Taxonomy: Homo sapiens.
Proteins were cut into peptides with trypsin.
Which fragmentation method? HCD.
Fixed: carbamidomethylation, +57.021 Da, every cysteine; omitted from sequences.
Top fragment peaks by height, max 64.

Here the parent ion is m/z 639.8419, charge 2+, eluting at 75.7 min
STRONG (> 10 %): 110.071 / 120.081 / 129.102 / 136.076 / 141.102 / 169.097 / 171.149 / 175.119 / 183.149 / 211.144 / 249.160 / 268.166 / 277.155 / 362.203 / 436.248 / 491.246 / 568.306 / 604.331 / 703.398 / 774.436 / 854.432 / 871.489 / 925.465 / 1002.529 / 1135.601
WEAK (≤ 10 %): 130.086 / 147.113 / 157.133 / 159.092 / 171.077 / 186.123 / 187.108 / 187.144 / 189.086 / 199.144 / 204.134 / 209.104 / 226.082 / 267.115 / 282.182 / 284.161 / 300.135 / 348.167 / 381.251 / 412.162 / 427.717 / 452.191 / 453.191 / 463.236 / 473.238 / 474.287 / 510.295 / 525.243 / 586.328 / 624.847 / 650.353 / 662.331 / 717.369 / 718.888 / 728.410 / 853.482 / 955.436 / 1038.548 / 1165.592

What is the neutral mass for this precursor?
Applying (m/z − 1.00728) × 2 yields 1277.669 Da.

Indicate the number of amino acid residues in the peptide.
Residue count: 12.

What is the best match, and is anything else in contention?
IYMPAVLEGTGK
Certainty: firm

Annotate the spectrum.
249.16 (a2), 871.49 (y9), 136.08 (imm(Y)), 277.16 (b2), 604.33 (y6), 436.25 (y9^2), 169.10 (int(PA)), 774.44 (y8), 703.40 (y7), 129.10 (y1-18), 1002.53 (y10), 268.17 (int(PAV)), 491.25 (y5), 362.20 (y4), 141.10 (int(PA-28)), 147.11 (y1), 853.48 (y9-18), 204.13 (y2), 510.30 (int(PAVLE)), 381.25 (int(PAVL)), 130.09 (y1-17), 473.24 (y5-18), 1165.59 (y11), 186.12 (y2-18), 187.11 (y2-17)

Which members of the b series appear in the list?
b2.